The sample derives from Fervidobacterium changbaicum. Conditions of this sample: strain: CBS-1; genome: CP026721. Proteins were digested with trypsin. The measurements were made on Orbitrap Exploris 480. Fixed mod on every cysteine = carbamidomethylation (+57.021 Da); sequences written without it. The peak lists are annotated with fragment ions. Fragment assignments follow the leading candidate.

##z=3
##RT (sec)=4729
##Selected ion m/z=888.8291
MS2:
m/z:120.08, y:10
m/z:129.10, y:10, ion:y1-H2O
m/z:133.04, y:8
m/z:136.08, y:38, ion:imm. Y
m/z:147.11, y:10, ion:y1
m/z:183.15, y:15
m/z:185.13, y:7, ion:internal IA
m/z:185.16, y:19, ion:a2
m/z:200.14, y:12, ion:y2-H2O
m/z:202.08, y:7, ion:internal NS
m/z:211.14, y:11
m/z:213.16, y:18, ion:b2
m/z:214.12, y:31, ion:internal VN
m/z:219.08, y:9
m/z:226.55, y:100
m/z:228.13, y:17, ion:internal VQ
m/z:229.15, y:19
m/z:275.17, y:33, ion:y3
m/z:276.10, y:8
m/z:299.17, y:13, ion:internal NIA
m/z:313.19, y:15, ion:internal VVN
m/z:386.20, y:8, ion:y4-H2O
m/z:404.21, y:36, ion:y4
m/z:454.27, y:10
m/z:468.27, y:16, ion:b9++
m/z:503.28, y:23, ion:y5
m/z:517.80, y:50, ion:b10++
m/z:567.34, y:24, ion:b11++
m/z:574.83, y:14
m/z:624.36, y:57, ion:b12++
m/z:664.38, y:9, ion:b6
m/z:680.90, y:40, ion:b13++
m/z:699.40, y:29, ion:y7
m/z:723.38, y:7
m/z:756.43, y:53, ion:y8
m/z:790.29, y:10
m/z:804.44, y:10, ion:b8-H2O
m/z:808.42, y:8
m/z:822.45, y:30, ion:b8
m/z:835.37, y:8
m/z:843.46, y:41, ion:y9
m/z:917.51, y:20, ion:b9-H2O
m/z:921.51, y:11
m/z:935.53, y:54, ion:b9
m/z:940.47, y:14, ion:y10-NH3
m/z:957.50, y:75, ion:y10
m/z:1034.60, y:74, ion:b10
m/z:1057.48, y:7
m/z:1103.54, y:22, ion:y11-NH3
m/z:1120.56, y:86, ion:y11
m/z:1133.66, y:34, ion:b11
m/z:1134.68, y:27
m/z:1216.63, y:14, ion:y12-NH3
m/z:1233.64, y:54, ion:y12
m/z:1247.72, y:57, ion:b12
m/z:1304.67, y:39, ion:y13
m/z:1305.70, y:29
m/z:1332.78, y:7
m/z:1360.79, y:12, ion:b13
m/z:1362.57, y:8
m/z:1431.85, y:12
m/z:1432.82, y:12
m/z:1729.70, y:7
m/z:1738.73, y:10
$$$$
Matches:
1. VIVQHSGTLVVNIALYNSGPVVEGAK - 99%
Formula: C120H198N32O36 | Calculated mass: 2663.4647 Da | Bond coverage: 18 of 25 | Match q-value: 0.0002 | Taxon: Fervidobacterium changbaicum | Neutral mass: 2663.465 Da | Order not shown by the fragments: V1-I2, V3-S6, G7-T8, P20-V21, G24-A25